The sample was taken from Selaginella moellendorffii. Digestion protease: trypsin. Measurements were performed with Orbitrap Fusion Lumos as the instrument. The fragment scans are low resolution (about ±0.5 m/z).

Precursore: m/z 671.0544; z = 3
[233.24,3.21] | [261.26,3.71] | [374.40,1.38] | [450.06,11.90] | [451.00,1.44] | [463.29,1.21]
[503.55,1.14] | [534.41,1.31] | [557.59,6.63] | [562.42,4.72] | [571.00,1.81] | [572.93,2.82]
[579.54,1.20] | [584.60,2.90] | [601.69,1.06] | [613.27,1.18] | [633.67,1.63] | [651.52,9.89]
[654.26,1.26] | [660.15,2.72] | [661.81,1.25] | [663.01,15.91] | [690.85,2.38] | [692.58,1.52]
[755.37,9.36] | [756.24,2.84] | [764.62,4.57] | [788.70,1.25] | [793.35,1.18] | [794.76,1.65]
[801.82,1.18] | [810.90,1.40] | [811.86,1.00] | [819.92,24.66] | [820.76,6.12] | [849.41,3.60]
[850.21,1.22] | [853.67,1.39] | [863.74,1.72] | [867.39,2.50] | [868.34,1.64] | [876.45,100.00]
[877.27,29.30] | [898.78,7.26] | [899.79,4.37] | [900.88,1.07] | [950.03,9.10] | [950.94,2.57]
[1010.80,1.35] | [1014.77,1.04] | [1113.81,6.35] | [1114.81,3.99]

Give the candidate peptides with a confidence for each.
LFLEERPEVPSLLVLEK
Probability: 0.99

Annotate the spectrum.
y8 898.78, y8^2 450.06, y12^2 690.85, y13^2 755.37, y14^2 819.92, y15^2 876.45, y16^2 950.03, b2 261.26, b9 1113.81, b9^2 557.59, a2 233.24, y8 isotope 899.79, b9 isotope 1114.81

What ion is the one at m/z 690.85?
The signal at m/z 690.85 corresponds to y12^2, namely the last 12 residues (RPEVPSLLVLEK), charge 2+.